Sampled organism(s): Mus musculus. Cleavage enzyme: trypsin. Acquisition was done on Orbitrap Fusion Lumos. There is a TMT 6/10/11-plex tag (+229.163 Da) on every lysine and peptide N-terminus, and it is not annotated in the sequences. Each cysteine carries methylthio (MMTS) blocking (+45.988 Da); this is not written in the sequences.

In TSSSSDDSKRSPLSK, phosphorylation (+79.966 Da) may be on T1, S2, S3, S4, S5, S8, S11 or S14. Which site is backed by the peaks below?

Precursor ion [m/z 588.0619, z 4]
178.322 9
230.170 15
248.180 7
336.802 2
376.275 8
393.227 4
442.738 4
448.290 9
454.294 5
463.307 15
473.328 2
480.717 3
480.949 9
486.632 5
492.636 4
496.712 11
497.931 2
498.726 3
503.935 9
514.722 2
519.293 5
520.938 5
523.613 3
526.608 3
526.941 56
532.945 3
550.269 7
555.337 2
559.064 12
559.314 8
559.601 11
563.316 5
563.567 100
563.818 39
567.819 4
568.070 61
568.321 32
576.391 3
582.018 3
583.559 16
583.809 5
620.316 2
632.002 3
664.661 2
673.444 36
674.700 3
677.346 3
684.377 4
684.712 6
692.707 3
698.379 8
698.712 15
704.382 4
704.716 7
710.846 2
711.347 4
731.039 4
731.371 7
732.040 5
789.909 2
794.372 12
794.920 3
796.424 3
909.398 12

The site is S11, and the peptide is written TSSSSDDSKRS[Phospho]PLSK. Looking at b10^3 at 503.935 and b9^2 at 677.346, the match is with S11, not with S8. Judged by y2 at 463.307, b11^3 at 559.601 and y4 at 673.444, the fit is to S11 and not to S14. Ion(s) y8^3 at 480.949, b6 at 794.372 and b7 at 909.398: match for S11, no match for S5.

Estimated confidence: 98%
Peak identities:
intact tag	230.170
y1	376.275
y2	463.307
y8^3	480.949
b10^3	503.935
y9^3	519.293
b11^3	559.601
p-H3PO4^4	563.567
p-H3PO4^4 isotope	563.818
y3	576.391
p-H2O^4	583.559
p-NH3^4	583.809
y4	673.444
b9^2	677.346
b11-H3PO4^2	789.909
b6	794.372
b7	909.398